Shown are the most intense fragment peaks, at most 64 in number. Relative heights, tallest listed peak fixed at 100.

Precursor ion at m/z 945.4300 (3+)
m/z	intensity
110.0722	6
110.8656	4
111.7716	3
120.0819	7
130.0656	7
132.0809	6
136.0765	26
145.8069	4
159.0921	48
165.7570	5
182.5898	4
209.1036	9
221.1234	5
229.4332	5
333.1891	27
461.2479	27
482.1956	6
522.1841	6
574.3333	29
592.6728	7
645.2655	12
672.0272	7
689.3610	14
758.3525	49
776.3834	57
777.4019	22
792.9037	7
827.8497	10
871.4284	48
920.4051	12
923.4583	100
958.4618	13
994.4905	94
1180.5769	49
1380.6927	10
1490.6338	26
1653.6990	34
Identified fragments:
333.1891: y3 +TGR
461.2479: y4 +Q
574.3333: y5 +I
689.3610: y6 +D
776.3834: y7 +S
923.4583: y8 +F
994.4905: y9 +A
1180.5769: y10 +W
209.1036: b2 +HA
482.1956: b5 +TGD
645.2655: b6 +Y
758.3525: b7 +L
871.4284: b8 +L
958.4618: b9 +S
1490.6338: b14
1653.6990: b15 +Y
920.4051: b16 2+ +W
522.1841: int DDQY
110.0722: Imm-H
120.0819: Imm-F
136.0765: Imm-Y
159.0921: Imm-W
Peptide call: HATGDYLLSSSDDQYWAFSDIQTGR picked at isotope +1, 0.85
Modified residues: none
Elemental formula: C124H177N33O44
Monoisotopic mass: 2832.2627 Da
Intensity explained: 87%
Observed mass: 2833.268 Da (M+1 peak)

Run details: organism=Homo sapiens. Dissociation method: HCD.